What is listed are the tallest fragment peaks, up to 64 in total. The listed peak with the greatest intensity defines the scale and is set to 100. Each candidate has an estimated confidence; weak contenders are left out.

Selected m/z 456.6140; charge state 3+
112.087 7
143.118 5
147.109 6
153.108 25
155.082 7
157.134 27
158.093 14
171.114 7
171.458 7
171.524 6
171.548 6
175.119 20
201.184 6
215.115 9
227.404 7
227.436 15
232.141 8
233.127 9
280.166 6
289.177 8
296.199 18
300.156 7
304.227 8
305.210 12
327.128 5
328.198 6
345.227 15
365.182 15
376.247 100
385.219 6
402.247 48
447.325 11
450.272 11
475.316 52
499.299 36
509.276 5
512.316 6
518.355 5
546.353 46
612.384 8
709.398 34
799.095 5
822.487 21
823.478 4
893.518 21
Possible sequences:
* (itraq8)-AVAID(-h2o)LPGLGR [0.90]
Modifications: an iTRAQ 8-plex tag on the N-terminus and dehydration on D5
Chemical formula: C55[13C]7H106N17[15N]O16
Calculated monoisotopic mass: 1366.8239 Da
Share of listed intensity explained: 71%
Bond coverage: 10 of 10
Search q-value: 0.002
Neutral mass: 1366.820 Da
Annotated peaks: 175.119 [y1]; 232.141 [y2]; 345.227 [y3]; 402.247 [y4]; 499.299 [y5]; 612.384 [y6]; 709.398 [y7]; 822.487 [y8]; 893.518 [y9]; 376.247 [b1]; 475.316 [b2]; 546.353 [b3]; 158.093 [y1-NH3]; 215.115 [y2-NH3]; 328.198 [y3-NH3]; 385.219 [y4-NH3]; 447.325 [a2]; 518.355 [a3]; 143.118 [int VA-CO]; 155.082 [int PG]; 171.114 [int VA]; 365.182 [int D(-h2o)LPG]; 112.087 [imm. R-NH3]

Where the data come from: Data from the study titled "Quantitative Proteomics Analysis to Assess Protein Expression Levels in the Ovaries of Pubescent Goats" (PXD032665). Organism of origin: Capra hircus. Conditions of this sample: strain: Anhui white goat; material: ovary; itraq mix: prepubertal and pubertal ovaries. Digestion: trypsin. The peptides were measured on Q Exactive HF.